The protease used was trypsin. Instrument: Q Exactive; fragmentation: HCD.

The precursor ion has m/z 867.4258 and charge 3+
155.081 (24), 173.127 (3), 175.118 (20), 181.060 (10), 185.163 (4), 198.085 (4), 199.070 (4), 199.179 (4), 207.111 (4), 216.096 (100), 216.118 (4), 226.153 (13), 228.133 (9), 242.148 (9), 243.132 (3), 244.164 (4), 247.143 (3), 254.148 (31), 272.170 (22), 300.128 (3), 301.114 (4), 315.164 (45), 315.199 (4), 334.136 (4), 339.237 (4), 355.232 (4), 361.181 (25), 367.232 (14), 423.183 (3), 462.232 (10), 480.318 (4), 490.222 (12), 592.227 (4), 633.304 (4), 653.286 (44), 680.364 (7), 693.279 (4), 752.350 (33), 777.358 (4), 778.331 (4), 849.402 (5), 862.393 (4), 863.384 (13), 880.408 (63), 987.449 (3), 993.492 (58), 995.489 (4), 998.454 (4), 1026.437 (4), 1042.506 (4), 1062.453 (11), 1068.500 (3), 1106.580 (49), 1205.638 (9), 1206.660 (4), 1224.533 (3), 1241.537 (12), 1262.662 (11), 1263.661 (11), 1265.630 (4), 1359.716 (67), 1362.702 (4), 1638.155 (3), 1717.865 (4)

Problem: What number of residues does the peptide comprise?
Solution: 23 residues long.

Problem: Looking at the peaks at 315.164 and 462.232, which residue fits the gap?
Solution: The observed gap, 147.068, agrees with the residue mass of phenylalanine (F), 147.068.

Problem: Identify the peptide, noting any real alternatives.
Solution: SQVFSTYADNQPGVLIQVYEGER
Conf.: near certain, 99%
Also possible: none close

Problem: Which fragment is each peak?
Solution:
155.081: internal PG
175.118: y1
198.085: b2-H2O
199.070: b2-NH3
216.096: b2
228.133: internal QV
242.148: internal IQ
247.143: internal VF
254.148: internal PGV
301.114: internal ADN
315.164: b3
355.232: internal LIQ
361.181: y3
367.232: internal PGVL
423.183: internal STYA
462.232: b4
480.318: internal PGVLI
490.222: y4
653.286: y5
680.364: y12++
752.350: y6
862.393: y7-H2O
863.384: y7-NH3
880.408: y7
993.492: y8
1106.580: y9
1205.638: y10
1241.537: b11
1262.662: y11
1263.661: y11 isotope
1359.716: y12

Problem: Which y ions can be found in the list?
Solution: y1, y3, y4, y5, y6, y7, y8, y9, y10, y11 and y12.

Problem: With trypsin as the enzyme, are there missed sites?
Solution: No missed cleavages.